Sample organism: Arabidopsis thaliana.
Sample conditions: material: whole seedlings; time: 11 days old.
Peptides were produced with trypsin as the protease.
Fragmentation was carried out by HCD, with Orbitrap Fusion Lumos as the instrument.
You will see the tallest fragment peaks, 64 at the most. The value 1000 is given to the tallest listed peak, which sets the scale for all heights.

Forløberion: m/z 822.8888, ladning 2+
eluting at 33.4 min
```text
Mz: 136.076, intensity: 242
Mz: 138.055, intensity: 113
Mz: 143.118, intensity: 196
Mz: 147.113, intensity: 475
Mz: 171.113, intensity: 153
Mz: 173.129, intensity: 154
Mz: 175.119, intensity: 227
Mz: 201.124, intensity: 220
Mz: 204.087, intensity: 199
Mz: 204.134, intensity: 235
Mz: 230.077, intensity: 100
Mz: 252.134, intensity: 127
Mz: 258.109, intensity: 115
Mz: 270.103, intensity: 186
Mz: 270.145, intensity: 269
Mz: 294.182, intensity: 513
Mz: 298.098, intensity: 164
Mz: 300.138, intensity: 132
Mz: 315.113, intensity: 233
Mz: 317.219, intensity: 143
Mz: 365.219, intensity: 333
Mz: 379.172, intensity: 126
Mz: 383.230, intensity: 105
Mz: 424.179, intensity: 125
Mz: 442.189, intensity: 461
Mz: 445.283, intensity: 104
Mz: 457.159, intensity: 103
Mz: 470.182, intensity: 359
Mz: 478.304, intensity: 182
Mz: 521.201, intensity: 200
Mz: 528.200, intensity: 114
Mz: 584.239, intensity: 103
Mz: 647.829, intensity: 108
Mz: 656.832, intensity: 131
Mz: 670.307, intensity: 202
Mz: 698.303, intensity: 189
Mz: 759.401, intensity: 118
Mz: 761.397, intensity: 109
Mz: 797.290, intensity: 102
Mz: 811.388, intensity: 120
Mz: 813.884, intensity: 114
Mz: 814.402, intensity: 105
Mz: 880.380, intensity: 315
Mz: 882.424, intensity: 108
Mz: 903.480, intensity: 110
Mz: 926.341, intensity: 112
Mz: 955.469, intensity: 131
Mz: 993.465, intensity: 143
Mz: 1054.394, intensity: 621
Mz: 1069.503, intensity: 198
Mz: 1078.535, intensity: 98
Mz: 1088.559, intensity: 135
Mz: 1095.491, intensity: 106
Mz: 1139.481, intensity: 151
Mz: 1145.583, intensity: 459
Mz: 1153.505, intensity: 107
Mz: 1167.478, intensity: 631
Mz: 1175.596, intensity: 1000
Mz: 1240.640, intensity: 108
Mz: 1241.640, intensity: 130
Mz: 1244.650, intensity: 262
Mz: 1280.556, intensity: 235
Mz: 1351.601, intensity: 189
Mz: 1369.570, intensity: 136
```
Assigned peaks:
m/z 1175.596: y(11)+
m/z 1167.478: b(11)+
m/z 1054.394: b(10)+
m/z 294.182: y(2)+
m/z 147.113: y(1)+
m/z 442.189: a(4)+
m/z 470.182: b(4)+
m/z 365.219: y(3)+
m/z 1280.556: b(12)+
m/z 315.113: b(3)-H2O+
m/z 143.118: internal GL-CO
m/z 1351.601: b(13)+
m/z 270.103: internal C[Carbamidomethyl]H-CO
m/z 478.304: y(4)+
m/z 298.098: internal C[Carbamidomethyl]H
m/z 171.113: internal GL
m/z 1139.481: a(11)+
m/z 656.832: y(12)++
m/z 258.109: internal EAG
m/z 813.884: parent-H2O++
m/z 926.341: b(8)+
m/z 647.829: y(12)-H2O++
m/z 445.283: internal LLAF
m/z 457.159: internal PDDE
m/z 584.239: b(11)++
m/z 797.290: b(7)+
m/z 1078.535: y(10)+
Peptide: ATC[Carbamidomethyl]HPDDEAGLLAFK (confidence 99%)
Modifications: carbamidomethylation on C3; Monoisotopic mass: 1643.7614 Da; Mass error: +1.0 ppm; Observed mass: 1643.763 Da; Peptide ends: one end was not made by the enzyme; Order not shown by the fragments: A1-C3, A9-G10